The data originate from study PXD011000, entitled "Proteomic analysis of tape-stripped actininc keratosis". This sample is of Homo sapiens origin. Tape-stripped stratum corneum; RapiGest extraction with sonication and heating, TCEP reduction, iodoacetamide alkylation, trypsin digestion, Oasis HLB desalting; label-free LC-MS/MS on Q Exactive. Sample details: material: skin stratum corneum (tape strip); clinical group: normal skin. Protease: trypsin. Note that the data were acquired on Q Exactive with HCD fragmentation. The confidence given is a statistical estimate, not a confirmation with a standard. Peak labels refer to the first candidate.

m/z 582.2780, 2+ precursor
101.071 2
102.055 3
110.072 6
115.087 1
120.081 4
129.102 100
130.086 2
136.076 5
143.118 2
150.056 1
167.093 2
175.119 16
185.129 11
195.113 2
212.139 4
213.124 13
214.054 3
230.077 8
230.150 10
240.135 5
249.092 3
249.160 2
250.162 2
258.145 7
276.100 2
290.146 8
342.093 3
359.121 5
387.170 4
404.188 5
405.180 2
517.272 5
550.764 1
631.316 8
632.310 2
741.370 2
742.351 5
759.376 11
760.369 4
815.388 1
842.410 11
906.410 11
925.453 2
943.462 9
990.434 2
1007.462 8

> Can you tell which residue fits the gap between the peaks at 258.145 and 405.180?
The match is methionine (M) with oxidation: gap 147.035, residue mass 147.035.

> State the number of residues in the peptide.
Residue count: 9.

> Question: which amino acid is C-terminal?
That is arginine (R).

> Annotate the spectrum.
101.071 -> imm Q, 129.102 -> a(1), 175.119 -> y(1), 230.077 -> internal ND, 230.150 -> a(2), 240.135 -> b(2)-H2O, 249.092 -> internal TM[+15.9949], 258.145 -> b(2), 276.100 -> internal M[+15.9949]Q, 290.146 -> y(2), 387.170 -> b(3)-H2O, 404.188 -> y(3), 405.180 -> b(3), 517.272 -> y(4), 631.316 -> y(5), 741.370 -> y(6)-H2O, 742.351 -> b(6)-H2O, 759.376 -> y(6), 760.369 -> b(6), 842.410 -> y(7)-CH4SO, 906.410 -> y(7), 943.462 -> y(8)-CH4SO, 990.434 -> y(8)-NH3, 1007.462 -> y(8)

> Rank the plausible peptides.
[+57.0215]-VTM[+15.9949]QNLNDR (0.85)